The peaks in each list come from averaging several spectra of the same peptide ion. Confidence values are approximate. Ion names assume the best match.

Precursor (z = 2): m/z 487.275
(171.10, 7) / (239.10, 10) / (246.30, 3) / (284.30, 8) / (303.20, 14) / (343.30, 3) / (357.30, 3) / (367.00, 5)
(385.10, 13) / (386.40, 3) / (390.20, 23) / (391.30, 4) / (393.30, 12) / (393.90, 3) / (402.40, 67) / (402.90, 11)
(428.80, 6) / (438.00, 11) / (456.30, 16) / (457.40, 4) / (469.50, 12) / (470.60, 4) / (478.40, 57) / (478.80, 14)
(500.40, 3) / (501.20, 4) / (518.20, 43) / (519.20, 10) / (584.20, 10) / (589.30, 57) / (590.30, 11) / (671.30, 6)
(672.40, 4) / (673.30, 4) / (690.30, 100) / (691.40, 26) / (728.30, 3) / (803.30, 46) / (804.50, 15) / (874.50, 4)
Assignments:
y2 246.30
y3 303.20
y4 390.20
y5 518.20
y6 589.30
y7 690.30
y8 803.30
y8^2+ 402.40
y9 874.50
y9^2+ 438.00
b2 171.10
b3 284.30
b4 385.10
b5 456.30
b6 584.20
b7 671.30
b8 728.30
y5-NH3 501.20
y8-H2O^2+ 393.30
y9-H2O^2+ 428.80
a4 357.30
prec-H2O^2+ 478.40
y4 iso1 391.30
b5 iso1 457.40
y5 iso1 519.20
y6 iso1 590.30
y7 iso1 691.40
Likeliest peptide: VAITAQSGAR - very strong, 99%
Mods: none; Molecular formula: C40H72N14O14; Calculated monoisotopic mass: 972.5352 Da; Matched intensity: 86%; Bond coverage: 8 of 9; Residues whose order the peaks leave open: A9-R10

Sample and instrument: Sample source (organism): Escherichia coli. For these spectra the fragmentation method was CID. Low-resolution MS/MS; allow 0.5 m/z on fragment masses.